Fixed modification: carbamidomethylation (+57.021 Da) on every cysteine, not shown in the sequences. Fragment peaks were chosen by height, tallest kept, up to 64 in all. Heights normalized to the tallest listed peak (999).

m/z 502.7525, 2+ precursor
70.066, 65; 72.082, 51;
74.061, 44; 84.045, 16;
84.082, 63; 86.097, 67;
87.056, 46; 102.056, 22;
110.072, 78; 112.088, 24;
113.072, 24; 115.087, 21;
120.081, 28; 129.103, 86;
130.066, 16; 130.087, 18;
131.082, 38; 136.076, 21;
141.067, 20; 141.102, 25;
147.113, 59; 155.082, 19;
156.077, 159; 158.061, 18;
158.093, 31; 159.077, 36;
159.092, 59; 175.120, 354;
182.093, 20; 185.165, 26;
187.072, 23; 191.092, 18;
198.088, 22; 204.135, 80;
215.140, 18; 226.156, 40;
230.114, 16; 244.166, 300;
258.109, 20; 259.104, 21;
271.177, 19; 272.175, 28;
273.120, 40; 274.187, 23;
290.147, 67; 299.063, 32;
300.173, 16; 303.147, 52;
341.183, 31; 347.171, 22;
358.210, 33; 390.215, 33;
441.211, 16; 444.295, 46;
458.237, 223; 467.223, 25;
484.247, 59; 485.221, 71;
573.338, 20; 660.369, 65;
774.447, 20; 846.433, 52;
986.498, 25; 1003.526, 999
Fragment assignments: y1 +R (175.120), y4 +GVL (444.295), y5 +E (573.338), y6 +S (660.369), y8 +GE (846.433), b2 +GT (159.077), y1-NH3 (158.093), y2-NH3 (271.177), b2-H2O (141.067), b3-H2O (198.088), a2 (131.082), imm(V) (72.082), imm(T) (74.061), imm(E-H2O) (84.045), imm(L/I) (86.097), imm(E) (102.056), imm(R-NH3) (112.088)
Peptide: GTGESEGVLR
ID confidence: secure
Calculated mass: 1003.4934 Da
Backbone bonds with an ion: 5 of 9
Measured neutral mass: 1003.490 Da
Residues whose order the peaks leave open: G1-T2, G3-E4, G7-L9

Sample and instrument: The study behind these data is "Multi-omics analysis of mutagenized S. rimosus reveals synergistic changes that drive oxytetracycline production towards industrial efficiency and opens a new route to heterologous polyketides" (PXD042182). The specimen is from Streptomyces rimosus subsp. rimosus. Experimental condition: material: cells. The enzyme used for digestion was trypsin. For these measurements the instrument was Q Exactive HF. Peaks come from MaxQuant's processed lists, in which most multiply charged fragments are given as 1+.